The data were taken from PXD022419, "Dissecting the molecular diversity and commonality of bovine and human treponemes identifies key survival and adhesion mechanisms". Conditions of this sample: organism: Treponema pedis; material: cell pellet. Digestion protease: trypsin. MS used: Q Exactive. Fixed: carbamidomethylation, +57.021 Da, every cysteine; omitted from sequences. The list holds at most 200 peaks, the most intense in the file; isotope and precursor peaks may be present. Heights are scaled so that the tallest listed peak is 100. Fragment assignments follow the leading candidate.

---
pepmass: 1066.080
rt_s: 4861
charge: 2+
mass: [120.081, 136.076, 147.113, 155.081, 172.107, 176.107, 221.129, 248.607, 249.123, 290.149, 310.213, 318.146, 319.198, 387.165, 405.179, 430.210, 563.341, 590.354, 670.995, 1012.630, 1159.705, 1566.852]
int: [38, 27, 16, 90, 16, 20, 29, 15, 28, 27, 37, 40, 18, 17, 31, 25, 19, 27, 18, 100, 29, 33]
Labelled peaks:
ion	m/z
y1	147.113
y3	319.198
y6	590.354
y10	1012.630
y11	1159.705
b2	249.123
a2	221.129
internal PG	155.081
internal PLV	310.213
internal PGY	318.146
internal PGYS	405.179
imm. F	120.081
imm. Y	136.076
Call: FTPGYSAFTFPLVISALATK, strong
Chemical formula: C104H155N21O27
Explained intensity: 73%
Bond coverage: 6 of 19
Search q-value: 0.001
From protein: C4-dicarboxylate transporter/malic acid transport protein (TPE_0927, S5ZZ19)
Position in protein: 239-258